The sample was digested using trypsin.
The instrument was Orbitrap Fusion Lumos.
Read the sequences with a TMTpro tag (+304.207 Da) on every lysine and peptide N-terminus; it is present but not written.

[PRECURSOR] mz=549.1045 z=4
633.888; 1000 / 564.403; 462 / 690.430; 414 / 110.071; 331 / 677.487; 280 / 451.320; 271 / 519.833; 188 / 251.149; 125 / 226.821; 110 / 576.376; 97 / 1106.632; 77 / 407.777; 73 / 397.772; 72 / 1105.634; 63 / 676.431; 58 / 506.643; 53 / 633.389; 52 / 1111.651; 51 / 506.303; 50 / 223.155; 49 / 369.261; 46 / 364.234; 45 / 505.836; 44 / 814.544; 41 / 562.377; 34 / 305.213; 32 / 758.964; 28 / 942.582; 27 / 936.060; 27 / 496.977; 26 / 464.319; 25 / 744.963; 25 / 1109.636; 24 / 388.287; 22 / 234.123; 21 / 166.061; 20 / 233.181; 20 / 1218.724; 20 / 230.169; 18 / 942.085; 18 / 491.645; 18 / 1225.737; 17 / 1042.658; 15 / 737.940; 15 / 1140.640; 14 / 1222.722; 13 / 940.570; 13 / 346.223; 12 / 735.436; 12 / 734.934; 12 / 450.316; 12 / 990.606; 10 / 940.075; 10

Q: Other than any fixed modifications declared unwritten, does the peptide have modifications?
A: The answer is no.

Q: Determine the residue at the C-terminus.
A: K, lysine.

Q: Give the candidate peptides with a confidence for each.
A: KGPFIDLHLLK
Match probability: 0.99

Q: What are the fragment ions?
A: 451.320 [y1]; 564.403 [y2]; 677.487 [y3]; 814.544 [y4]; 407.777 [y4^2]; 464.319 [y5^2]; 1042.658 [y6]; 369.261 [b1^2]; 397.772 [b2^2]; 519.833 [b4^2]; 576.376 [b5^2]; 633.888 [b6^2]; 690.430 [b7^2]; 758.964 [b8^2]; 223.155 [int(LH-CO)]; 251.149 [int(LH)]; 364.234 [int(LHL)]; 110.071 [H immonium]; 305.213 [whole tag]

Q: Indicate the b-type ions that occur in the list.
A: b1, b2, b4, b5, b6, b7 and b8.